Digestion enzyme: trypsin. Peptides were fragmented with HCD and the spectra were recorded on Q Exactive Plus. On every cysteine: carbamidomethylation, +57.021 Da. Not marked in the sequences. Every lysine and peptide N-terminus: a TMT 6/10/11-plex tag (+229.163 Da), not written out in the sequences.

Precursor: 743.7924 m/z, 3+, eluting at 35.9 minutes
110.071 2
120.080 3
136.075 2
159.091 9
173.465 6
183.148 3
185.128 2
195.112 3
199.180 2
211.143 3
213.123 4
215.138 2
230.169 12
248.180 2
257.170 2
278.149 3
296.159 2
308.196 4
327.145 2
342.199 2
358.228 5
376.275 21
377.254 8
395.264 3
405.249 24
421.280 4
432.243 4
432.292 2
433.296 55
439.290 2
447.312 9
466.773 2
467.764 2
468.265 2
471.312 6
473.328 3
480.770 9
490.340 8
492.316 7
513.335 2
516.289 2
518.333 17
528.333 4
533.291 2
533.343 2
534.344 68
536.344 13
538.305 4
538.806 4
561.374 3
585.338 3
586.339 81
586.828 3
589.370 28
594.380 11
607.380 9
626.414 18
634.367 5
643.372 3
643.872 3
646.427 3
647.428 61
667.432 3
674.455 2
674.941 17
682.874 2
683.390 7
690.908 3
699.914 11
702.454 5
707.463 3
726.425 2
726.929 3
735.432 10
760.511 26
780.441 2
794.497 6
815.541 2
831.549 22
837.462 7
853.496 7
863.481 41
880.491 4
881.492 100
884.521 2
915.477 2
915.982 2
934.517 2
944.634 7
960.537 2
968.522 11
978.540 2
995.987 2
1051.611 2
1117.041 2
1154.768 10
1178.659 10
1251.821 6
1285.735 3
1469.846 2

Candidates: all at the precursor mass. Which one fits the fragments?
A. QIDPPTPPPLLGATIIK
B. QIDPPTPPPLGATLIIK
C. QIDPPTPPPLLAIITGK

C.

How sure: 99%
Fragment assignments: 183.148 internal PL-CO | 185.128 internal LA | 195.112 internal PP | 211.143 internal PL | 215.138 internal IT | 230.169 intact tag | 278.149 internal PPT-H2O | 296.159 internal PPT | 308.196 internal PPL | 358.228 b_1+ | 376.275 y_1+ | 395.264 internal PLLA | 405.249 internal PPPL | 421.280 internal PPLL | 433.296 y_2+ | 471.312 b_2+ | 492.316 internal PPLLA | 518.333 internal PPPLL | 534.344 y_3+ | 586.339 b_3+ | 589.370 internal PPPLLA | 626.414 y_10++ | 647.428 y_4+ | 674.941 y_11++ | 683.390 b_4+ | 760.511 y_5+ | 780.441 b_5+ | 831.549 y_6+ | 853.496 a_6+ | 863.481 b_6-H2O+ | 881.492 b_6+ | 944.634 y_7+ | 960.537 b_7-H2O+ | 978.540 b_7+ | 1154.768 y_9+ | 1251.821 y_10+ | 1285.735 b_10+ | 1469.846 b_12+